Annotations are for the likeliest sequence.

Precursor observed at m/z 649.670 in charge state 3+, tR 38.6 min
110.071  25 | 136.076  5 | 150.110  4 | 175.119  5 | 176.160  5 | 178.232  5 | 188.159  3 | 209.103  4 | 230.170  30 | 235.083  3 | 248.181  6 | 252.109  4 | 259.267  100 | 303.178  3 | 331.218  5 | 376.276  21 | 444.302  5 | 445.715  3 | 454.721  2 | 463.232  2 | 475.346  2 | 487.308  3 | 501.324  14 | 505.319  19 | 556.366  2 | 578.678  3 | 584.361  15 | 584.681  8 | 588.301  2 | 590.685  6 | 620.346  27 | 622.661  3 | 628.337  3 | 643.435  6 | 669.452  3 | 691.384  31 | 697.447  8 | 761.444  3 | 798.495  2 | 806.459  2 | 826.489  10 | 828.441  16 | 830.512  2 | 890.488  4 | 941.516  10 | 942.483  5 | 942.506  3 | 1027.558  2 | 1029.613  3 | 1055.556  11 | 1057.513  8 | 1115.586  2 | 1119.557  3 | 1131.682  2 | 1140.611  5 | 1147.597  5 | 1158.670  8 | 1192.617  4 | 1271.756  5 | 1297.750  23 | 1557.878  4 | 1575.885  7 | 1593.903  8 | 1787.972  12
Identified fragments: y1 +K[+229.1629] 376.276 | y2 +E 505.319 | y3 +D 620.346 | y4 +A 691.384 | y5 +H 828.441 | y6 +N 942.483 | y7 +N[+0.9840] 1057.513 | b1 +[+229.1629]-T 331.218 | b2 +L 444.302 | b3 +G 501.324 | b5 +M[+15.9949]I 761.444 | b6 +E 890.488 | b8 +N[+0.9840]N 1119.557 | y2-H2O 487.308 | y6-NH3^2 463.232 | b4-CH4SO 584.361 | b5-CH4SO 697.447 | b6-CH4SO 826.489 | b7-CH4SO 941.516 | b8-CH4SO 1055.556 | b9-CH4SO 1192.617 | p-CH4SO^3 628.337 | H immonium 110.071 | cleaved tag 230.170
Interpretation: [+229.1629]-TLGM[+15.9949]IEN[+0.9840]NHADEK[+229.1629]
Confidence in the match: 0.80
Runners-up: [+229.1629]-TLGM[+15.9949]IENN[+0.9840]HADEK[+229.1629] (prob. 0.15)
Protein: Probable inactive metalloprotease YmfF (ymfF, O31764)
Precursor neutral mass: 1945.988 Da

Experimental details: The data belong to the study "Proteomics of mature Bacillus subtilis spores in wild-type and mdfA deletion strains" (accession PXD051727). The sample analysed here came from Bacillus subtilis PY79. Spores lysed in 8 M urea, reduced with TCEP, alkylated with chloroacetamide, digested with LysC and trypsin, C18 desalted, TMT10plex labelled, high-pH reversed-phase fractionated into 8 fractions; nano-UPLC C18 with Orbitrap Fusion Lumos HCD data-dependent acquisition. Sample conditions: strain: PY79; material: mature spores; extract: high pH reversed-phase peptide fraction; fraction: 2. The proteins underwent trypsin digestion.